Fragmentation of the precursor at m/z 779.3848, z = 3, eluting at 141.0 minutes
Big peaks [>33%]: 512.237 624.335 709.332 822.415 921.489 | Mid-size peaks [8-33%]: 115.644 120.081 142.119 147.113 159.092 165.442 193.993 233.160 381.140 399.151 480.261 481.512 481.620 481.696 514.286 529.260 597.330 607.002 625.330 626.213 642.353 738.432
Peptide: QGTELLIQSDNDTVINDWFK
Confidence: 90%
Modifications: none
Molecular formula: C103H158N26O36
Calculated mass: 2335.1332 Da
Mass error: -0.3 ppm
Intensity explained: 60%
Backbone bonds with an ion: 7 of 19
Source protein: Rho GTPase-activating protein 12 (ARHGAP12, Q8IWW6)
Residues: 549-568
Neutral mass: 2335.133 Da
Annotation: 120.08 immonium F | 147.11 y1+ | 159.09 immonium W | 399.15 b4-NH3+ | 480.26 y3+ | 512.24 b5-NH3+ | 529.26 b5+ | 624.34 b6-H2O+ | 642.35 b6+ | 709.33 y5+ | 822.42 y6+ | 921.49 y7+

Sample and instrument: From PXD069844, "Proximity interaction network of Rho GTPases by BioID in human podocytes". The sample originates from Homo sapiens. Enzymatic digestion was performed using trypsin. The measurements were made on Orbitrap Fusion.